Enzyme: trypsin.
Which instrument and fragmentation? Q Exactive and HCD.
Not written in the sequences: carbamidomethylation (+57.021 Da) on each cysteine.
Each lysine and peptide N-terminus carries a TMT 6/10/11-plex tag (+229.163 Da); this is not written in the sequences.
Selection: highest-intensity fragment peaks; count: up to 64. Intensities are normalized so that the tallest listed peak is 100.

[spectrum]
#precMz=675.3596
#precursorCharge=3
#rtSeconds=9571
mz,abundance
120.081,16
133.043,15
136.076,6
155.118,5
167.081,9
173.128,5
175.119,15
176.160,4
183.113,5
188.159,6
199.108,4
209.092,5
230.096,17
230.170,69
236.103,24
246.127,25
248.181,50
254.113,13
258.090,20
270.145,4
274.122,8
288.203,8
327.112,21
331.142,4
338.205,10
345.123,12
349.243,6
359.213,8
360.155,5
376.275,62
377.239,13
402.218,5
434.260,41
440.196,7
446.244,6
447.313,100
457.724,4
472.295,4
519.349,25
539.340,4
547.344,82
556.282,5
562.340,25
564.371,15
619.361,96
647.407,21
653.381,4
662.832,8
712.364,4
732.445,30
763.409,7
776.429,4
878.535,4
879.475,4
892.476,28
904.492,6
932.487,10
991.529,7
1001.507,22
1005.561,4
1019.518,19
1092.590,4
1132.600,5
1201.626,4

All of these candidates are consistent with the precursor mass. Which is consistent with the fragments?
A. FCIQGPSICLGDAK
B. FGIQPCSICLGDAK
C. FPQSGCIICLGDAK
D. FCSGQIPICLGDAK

Answer: B
The b and y ion matches total 12 for A, 14 for B, 10 for C and 10 for D.

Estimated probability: 99%
Interpreted peaks:
120.08 → F immonium
133.04 → C(cam) immonium
230.10 → int. PC-CO
230.17 → whole tag
246.13 → int. IC-CO
258.09 → int. PC
274.12 → int. IC
327.11 → int. PCS-H2O
331.14 → int. CLG
345.12 → int. PCS
349.24 → a1
376.28 → y1
377.24 → b1
434.26 → b2
447.31 → y2
519.35 → a3
547.34 → b3
562.34 → y3
619.36 → y4
732.45 → y5
892.48 → y6
904.49 → a6
932.49 → b6
991.53 → a7
1001.51 → b7-H2O
1005.56 → y7
1019.52 → b7
1092.59 → y8
1132.60 → b8